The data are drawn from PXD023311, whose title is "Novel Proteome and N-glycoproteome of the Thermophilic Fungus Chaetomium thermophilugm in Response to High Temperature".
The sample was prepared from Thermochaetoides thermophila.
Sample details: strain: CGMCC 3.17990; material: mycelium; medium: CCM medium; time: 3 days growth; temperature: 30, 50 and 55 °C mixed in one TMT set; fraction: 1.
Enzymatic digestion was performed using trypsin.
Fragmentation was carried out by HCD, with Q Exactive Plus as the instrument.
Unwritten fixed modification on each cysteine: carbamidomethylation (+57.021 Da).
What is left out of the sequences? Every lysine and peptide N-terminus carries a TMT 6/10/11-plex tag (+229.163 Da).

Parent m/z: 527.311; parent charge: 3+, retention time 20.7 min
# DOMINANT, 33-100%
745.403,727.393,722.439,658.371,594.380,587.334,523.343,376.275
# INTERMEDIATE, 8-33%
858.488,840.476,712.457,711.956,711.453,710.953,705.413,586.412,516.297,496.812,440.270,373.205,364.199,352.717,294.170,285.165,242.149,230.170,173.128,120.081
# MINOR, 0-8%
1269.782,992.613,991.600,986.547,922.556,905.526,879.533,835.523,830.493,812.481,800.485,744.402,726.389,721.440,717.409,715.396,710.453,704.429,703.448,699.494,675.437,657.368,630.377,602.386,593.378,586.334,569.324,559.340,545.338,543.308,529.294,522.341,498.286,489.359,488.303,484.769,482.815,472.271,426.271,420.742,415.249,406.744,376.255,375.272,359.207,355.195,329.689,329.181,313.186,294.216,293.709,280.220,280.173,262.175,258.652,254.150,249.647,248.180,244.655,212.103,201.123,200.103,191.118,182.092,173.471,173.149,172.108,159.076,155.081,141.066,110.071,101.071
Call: GQTAASLQAFK (99%)
PTMs: only the fixed ones
Molecular formula: C65[13C]8H120N16[15N]2O20
Calculated mass: 1578.9135 Da
Bonds covered: 9 of 10
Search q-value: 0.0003
Source protein: ATP synthase subunit d, mitochondrial (CTHT_0014470, G0S1Q8)
Position in protein: 23-33
Measured neutral mass: 1578.911 Da
Matched peaks:
immonium Q	101.071
immonium F	120.081
internal-AS-H2O	141.066
internal-AS	159.076
internal-QA-CO	172.108
internal-SL-CO	173.128
internal-QA	200.103
internal-SL	201.123
whole tag	230.170
internal-LQ	242.149
y2^2+	262.175
internal-LQA	313.186
internal-SLQ	329.181
y1	376.275
b2	415.249
a3	488.303
b3-H2O	498.286
b3	516.297
y2	523.343
a4	559.340
b4-H2O	569.324
b4	587.334
y3	594.380
a5	630.377
b5	658.371
y4-H2O	704.429
y4-NH3	705.413
a6	717.409
y4	722.439
b6-H2O	727.393
b6	745.403
a7	830.493
y5	835.523
b7-H2O	840.476
b7	858.488
y6-NH3	905.526
y6	922.556
b8	986.547
Another precursor seems to contribute: KYELPIK (3+, m/z 526.68): y2 489.359, y3 586.412, y4 699.494, b3 879.533, y6 991.600, b4 992.613